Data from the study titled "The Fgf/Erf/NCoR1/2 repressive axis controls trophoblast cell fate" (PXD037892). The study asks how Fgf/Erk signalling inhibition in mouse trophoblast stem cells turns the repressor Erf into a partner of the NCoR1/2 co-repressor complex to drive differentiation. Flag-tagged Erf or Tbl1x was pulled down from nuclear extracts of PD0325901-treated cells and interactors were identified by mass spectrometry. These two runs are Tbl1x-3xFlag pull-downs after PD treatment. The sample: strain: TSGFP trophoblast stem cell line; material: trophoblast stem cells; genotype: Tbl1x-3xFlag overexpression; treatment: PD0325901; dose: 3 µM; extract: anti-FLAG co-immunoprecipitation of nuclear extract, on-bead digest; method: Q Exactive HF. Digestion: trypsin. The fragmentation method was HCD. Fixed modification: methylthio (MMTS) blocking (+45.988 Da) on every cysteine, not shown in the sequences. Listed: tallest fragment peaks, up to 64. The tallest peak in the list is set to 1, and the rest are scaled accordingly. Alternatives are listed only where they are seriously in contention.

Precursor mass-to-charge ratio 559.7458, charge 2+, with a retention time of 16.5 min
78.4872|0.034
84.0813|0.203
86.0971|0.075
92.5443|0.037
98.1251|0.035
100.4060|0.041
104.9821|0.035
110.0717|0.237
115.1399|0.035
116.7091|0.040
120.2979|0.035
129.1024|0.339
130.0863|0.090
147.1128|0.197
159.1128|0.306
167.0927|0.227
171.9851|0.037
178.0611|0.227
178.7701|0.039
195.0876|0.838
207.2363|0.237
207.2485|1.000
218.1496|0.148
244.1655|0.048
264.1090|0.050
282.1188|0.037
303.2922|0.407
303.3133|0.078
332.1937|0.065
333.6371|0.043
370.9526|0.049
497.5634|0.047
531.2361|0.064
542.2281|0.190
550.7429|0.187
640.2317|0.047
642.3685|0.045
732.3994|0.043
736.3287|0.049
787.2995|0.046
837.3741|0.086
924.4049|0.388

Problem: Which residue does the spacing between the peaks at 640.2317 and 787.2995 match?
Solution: The step is 147.0678; phenylalanine (F) has residue mass 147.0684 and matches it.

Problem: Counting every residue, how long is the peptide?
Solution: Its length is 10 residues.

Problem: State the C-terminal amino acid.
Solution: Lysine, K.

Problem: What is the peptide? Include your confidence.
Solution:
1) GHSDENFNAK, 99%

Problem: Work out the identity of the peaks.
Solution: y1 = 147.1128; y2 = 218.1496; y3 = 332.1937; y7 = 837.3741; y8 = 924.4049; y9 2+ = 531.2361; b2 = 195.0876; b3 = 282.1188; b6 = 640.2317; b7 = 787.2995; y1-H2O = 129.1024; y1-NH3 = 130.0863; b3-H2O = 264.1090; a2 = 167.0927; parent-H2O 2+ = 550.7429; imm. K-NH3 = 84.0813; imm. H = 110.0717

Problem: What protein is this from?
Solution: Probable helicase senataxin (Setx, A2AKX3), residues 1964 to 1973.